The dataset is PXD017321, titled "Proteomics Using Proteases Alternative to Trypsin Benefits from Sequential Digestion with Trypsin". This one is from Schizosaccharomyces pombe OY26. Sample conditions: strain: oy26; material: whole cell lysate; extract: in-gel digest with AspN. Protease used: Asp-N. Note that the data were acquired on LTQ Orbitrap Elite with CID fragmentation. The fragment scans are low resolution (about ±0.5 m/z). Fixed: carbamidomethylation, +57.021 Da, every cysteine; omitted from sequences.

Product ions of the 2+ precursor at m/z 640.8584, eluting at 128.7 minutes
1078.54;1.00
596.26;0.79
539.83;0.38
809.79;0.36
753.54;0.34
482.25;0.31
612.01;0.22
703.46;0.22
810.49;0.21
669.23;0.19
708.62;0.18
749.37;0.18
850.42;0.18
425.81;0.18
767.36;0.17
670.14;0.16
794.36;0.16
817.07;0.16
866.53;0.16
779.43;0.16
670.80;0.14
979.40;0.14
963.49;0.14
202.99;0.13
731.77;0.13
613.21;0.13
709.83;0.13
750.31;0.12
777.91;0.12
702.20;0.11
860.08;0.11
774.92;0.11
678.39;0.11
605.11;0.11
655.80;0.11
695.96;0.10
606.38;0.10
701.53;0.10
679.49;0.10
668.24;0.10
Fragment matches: 202.99 [y(2)], 767.36 [b(8)], 979.40 [b(10)], 1078.54 [b(11)], 749.37 [b(8)-H2O], 866.53 [b(9) or y(9)-H2O]
Proposed peptide: DLPAGPSEVLVIA, probability 0.90
Precursor mass error: -0.1 ppm
Explained intensity: 22%
Species: Schizosaccharomyces pombe
Order not fixed by the main ion series: D1-E8, V9-L10, I12-A13